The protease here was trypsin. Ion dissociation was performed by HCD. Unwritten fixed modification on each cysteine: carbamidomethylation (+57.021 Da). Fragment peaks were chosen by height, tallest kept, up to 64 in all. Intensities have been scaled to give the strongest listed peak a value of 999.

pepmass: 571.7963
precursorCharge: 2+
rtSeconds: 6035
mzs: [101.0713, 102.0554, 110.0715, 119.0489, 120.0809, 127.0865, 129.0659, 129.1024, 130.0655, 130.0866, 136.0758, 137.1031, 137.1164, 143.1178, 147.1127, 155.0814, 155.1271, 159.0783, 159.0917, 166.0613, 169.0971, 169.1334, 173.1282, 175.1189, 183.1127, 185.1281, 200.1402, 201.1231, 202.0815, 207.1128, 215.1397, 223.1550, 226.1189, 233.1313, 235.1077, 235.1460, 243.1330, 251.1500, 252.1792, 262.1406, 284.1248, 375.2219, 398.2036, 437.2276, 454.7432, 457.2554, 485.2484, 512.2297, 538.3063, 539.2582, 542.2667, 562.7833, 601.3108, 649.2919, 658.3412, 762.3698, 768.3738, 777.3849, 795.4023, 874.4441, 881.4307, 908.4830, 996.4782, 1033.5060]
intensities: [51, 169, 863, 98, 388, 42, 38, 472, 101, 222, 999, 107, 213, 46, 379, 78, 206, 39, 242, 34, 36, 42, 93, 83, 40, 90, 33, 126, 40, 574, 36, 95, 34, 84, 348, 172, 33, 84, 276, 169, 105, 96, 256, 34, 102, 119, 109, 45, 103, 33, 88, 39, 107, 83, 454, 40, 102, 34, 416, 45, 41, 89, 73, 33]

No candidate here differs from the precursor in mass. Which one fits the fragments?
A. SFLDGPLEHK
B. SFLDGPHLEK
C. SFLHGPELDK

C fits best. Looking at matched b and y ions, we get 7 for A, 7 for B and 14 for C.

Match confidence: 99%
Peak assignments: 102.0554 immonium E, 110.0715 immonium H, 120.0809 immonium F, 127.0865 internal GP-CO, 129.1024 y1-H2O, 130.0866 y1-NH3, 147.1127 y1, 155.0814 internal GP, 207.1128 a2, 215.1397 internal EL-CO, 223.1550 internal LH-CO, 235.1077 b2, 243.1330 internal EL, 251.1500 internal LH, 262.1406 y2, 284.1248 internal GPE, 375.2219 y3, 398.2036 y7++, 454.7432 y8++, 457.2554 a4, 485.2484 b4, 542.2667 b5, 562.7833 precursor-H2O++, 601.3108 y5, 658.3412 y6, 768.3738 b7, 777.3849 y7-H2O, 795.4023 y7, 908.4830 y8, 996.4782 b9